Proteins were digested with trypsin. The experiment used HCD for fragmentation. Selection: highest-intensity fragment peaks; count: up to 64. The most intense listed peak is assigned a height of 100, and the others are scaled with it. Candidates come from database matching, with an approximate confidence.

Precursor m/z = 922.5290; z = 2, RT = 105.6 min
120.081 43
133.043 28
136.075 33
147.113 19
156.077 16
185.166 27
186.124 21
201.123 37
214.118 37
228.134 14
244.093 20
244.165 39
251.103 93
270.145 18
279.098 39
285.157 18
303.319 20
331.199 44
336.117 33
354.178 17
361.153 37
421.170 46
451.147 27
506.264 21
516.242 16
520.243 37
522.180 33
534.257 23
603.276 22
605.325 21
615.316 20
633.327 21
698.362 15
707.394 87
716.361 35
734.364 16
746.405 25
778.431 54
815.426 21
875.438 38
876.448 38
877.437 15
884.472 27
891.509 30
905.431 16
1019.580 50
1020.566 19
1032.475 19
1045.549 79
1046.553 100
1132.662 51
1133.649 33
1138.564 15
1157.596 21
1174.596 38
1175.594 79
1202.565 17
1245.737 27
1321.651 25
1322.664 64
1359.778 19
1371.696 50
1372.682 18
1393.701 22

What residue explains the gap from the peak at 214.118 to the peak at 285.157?
Here the gap is 71.039, a match for alanine (A) with its residue mass of 71.037.

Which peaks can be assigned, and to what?
- 707.39: y7
- 778.43: y8 +A
- 891.51: y9 +L
- 1019.58: y10 +Q
- 1132.66: y11 +L
- 1245.74: y12 +L
- 1359.78: y13 +N
- 214.12: b2 +NV
- 285.16: b3 +A
- 354.18: b4-H2O
- 186.12: a2

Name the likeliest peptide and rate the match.
NVASLNLLQLAPGAHLGR (prob. 0.99)

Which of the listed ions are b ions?
b2 and b3.

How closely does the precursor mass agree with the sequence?
The expected m/z is 922.5287, making the error +0.3 ppm.

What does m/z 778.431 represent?
m/z 778.431 is due to y8, that is, the last 8 residues (APGAHLGR), charge 1+.